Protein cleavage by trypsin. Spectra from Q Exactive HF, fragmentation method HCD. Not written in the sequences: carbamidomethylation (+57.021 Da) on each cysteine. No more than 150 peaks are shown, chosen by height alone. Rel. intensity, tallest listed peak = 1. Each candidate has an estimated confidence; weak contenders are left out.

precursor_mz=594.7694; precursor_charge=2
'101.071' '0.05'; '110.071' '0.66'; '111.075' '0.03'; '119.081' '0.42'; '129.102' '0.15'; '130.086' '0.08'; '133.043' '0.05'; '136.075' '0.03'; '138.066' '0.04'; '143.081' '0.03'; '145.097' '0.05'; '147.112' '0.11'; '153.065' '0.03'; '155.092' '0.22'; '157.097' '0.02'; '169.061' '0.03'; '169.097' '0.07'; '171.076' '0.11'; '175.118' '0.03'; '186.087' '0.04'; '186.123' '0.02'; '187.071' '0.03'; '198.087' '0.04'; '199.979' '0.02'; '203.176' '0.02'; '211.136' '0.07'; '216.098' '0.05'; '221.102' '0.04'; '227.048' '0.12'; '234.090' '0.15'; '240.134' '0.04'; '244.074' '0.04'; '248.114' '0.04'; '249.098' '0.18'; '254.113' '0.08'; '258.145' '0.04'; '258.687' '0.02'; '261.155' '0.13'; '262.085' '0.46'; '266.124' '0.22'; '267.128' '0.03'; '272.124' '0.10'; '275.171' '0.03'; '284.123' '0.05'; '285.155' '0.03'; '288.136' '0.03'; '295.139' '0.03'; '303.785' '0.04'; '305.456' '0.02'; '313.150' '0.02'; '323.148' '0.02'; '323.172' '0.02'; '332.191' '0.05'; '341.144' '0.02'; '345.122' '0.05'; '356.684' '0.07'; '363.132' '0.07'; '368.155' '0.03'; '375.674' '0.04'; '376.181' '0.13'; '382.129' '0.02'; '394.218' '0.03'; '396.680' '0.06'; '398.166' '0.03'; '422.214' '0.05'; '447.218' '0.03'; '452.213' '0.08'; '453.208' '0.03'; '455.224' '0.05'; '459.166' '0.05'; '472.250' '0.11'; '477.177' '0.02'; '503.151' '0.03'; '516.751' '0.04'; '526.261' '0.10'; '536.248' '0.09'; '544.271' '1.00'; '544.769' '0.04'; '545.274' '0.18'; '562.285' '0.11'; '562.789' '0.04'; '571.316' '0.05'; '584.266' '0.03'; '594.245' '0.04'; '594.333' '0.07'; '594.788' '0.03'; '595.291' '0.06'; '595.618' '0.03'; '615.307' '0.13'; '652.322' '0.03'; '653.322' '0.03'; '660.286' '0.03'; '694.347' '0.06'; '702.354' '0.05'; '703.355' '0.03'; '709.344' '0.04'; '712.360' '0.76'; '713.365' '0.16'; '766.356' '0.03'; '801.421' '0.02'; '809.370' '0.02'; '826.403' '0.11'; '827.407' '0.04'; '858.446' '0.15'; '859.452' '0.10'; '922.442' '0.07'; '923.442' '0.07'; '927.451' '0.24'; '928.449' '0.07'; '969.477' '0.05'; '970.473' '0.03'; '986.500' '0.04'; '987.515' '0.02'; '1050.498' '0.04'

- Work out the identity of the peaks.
  147.112 → y1+
261.155 → y3+
376.181 → y4+
447.218 → y5+
544.271 → y6+
615.307 → y7+
712.360 → y8+
356.684 → y8++
826.403 → y9+
927.451 → y10+
262.085 → b2+
363.132 → b3+
477.177 → b4+
129.102 → y1-H2O+
130.086 → y1-NH3+
186.123 → y2-H2O+
809.370 → y9-NH3+
455.224 → y10-H2O++
244.074 → b2-H2O+
345.122 → b3-H2O+
459.166 → b4-H2O+
234.090 → a2+
169.097 → int(PA)
187.071 → int(AN[Deamidated])
198.087 → int(TN-H2O)
216.098 → int(TN)
240.134 → int(APA)
284.123 → int(PAN[Deamidated])
295.139 → int(TNP-H2O)
313.150 → int(TNP)
341.144 → int(PAN[Deamidated]G)
398.166 → int(PAN[Deamidated]GG)
452.213 → int(PAPAN[Deamidated])
133.043 → Imm-C(cam)
545.274 → y6+ isotope
713.365 → y8+ isotope
827.407 → y9+ isotope
928.449 → y10+ isotope

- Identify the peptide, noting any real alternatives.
  TCTNPAPAN[Deamidated]GGK
How sure: 99%

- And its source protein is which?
  Uncharacterized protein LOC116297111 (LOC116297111, A0A6P8I911, Actinia tenebrosa), residues 851 to 862; number of other genes with the same peptide: 4.